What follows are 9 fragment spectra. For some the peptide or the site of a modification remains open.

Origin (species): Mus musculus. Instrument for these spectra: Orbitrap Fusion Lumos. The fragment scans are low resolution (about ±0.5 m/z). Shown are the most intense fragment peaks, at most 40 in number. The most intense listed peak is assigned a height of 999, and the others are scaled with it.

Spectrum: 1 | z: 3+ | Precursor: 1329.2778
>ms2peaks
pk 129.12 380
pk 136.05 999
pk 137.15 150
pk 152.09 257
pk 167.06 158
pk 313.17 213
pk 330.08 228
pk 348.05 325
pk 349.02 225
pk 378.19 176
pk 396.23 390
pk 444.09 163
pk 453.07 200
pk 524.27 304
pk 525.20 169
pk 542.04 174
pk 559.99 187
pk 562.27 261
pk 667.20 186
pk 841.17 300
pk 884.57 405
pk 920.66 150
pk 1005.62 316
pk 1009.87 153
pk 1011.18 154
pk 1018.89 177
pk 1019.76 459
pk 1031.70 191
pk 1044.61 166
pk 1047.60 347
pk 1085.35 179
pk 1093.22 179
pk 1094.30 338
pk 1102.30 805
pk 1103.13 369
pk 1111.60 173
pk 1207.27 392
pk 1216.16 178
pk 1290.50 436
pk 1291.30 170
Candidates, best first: no confident match
Neutral mass: 3984.812 Da

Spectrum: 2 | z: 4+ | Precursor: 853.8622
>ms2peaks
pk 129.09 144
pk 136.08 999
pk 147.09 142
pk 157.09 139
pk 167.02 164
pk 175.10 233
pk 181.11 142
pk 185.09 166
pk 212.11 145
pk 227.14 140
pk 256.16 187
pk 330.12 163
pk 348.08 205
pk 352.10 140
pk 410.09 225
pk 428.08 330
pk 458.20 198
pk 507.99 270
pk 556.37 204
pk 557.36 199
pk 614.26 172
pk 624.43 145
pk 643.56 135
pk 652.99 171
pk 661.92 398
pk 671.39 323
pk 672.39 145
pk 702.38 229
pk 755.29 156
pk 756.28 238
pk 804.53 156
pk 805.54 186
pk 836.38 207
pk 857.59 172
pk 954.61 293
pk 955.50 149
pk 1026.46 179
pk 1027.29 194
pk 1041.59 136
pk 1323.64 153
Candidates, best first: unknown
Neutral mass: 3411.420 Da

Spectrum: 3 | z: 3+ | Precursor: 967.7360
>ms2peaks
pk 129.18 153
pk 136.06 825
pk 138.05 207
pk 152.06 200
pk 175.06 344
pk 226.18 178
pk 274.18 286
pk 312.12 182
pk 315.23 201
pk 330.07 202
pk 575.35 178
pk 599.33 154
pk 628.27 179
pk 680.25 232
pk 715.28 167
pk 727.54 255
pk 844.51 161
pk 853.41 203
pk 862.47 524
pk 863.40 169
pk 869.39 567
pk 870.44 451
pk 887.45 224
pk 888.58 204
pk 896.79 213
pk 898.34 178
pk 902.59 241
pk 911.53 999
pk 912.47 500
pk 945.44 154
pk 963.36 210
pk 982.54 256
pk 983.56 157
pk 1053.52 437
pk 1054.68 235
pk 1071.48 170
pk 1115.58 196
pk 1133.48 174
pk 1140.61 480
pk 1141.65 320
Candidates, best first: none found
Neutral mass: 2900.186 Da

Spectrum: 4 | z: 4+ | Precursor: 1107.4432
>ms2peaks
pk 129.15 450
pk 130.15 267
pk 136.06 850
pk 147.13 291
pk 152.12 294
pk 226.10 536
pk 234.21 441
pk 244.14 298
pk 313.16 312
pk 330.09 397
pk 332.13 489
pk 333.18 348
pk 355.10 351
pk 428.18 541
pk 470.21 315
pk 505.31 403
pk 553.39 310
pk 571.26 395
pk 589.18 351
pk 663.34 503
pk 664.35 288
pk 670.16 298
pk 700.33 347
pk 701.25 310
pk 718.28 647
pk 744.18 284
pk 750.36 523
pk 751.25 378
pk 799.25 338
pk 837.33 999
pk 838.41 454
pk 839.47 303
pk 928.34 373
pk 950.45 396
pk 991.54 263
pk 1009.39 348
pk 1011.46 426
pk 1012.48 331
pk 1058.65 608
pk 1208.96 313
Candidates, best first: not identified
Neutral mass: 4425.744 Da

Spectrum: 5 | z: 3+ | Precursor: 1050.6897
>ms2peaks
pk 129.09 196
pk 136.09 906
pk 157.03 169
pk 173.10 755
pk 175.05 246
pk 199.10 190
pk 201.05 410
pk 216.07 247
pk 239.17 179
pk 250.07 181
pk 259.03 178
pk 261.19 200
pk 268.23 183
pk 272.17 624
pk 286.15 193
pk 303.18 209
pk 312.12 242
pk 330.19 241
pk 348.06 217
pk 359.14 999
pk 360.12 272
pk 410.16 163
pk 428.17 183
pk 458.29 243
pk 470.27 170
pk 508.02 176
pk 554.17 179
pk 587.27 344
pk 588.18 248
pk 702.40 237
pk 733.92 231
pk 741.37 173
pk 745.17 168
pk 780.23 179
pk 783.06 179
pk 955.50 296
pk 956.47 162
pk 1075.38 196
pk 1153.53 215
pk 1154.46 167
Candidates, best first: no peptide assigned
Neutral mass: 3149.047 Da

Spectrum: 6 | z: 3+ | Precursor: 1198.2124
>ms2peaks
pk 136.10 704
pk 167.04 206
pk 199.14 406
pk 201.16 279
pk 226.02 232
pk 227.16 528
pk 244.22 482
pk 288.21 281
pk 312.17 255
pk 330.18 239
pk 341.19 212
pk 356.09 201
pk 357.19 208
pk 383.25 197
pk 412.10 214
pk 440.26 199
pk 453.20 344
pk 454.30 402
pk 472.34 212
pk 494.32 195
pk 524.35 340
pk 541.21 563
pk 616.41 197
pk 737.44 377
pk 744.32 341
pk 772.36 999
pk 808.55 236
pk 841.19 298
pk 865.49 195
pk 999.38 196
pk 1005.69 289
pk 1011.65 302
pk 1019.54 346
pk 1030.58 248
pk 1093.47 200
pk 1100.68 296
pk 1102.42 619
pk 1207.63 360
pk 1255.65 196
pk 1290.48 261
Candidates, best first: unassigned
Neutral mass: 3591.615 Da

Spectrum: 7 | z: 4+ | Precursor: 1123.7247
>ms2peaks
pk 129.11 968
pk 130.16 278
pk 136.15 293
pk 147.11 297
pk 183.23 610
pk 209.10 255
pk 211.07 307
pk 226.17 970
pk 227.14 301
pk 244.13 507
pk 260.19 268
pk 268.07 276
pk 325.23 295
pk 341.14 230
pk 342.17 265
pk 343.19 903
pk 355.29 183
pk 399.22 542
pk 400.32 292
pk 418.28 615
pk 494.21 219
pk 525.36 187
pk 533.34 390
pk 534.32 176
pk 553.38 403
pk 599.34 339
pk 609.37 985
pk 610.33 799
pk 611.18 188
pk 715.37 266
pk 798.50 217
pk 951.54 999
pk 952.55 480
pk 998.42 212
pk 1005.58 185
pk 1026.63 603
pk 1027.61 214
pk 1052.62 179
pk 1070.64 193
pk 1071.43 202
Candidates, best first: unidentified
Neutral mass: 4490.870 Da

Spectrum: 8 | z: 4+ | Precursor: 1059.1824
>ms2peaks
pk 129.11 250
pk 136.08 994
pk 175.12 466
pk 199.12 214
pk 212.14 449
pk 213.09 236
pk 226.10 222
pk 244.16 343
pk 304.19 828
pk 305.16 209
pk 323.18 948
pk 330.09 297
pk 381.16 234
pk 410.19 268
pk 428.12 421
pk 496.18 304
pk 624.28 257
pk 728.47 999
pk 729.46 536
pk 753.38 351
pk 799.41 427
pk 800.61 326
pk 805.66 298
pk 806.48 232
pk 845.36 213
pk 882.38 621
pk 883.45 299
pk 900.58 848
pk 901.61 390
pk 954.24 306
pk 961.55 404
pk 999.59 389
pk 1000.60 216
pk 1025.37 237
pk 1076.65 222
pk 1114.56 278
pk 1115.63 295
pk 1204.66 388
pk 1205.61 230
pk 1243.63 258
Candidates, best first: unidentified
Neutral mass: 4232.700 Da

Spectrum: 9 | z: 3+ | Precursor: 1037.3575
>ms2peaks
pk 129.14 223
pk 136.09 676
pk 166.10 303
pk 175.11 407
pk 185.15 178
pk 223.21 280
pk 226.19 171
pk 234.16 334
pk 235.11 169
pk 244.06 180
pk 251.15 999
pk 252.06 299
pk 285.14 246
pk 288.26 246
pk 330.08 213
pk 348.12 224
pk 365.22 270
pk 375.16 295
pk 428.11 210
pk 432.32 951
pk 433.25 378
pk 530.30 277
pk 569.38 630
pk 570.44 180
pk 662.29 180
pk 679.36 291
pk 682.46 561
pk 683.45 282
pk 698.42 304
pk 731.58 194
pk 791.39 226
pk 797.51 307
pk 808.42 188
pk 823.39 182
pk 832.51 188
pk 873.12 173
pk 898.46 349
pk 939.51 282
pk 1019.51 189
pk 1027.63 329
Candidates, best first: no reliable match
Neutral mass: 3109.051 Da